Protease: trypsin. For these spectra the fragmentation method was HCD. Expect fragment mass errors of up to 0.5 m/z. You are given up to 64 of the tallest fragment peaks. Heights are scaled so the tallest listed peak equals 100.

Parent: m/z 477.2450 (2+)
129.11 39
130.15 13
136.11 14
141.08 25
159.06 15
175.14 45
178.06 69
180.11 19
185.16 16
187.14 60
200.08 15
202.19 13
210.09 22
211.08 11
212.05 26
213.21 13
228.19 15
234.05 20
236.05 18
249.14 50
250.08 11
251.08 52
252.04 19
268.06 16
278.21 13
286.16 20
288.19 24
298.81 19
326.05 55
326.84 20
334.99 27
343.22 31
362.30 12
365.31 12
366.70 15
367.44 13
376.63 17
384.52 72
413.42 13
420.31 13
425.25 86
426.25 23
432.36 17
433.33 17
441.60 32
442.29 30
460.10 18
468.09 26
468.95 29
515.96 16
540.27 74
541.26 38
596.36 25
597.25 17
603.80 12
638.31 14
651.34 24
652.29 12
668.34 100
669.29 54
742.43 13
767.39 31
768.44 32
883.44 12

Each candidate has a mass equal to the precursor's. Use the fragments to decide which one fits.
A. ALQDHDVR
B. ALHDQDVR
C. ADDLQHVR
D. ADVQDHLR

ADVQDHLR, option D. Matched b and y ions: 3 for A, 3 for B, 7 for C and 11 for D.

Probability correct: 0.99
Explained peaks:
ion	m/z
y5	668.34
y3	425.25
y4	540.27
y6++	384.52
b2	187.14
y5 isotope	669.29
y1	175.14
y7++	441.60
y6	767.39
prec-H2O++	468.09
y5-NH3	651.34
y2	288.19
y3 isotope	426.25
b3	286.16
b3-H2O	268.06
a2	159.06
a6	638.31
y5-NH3 isotope	652.29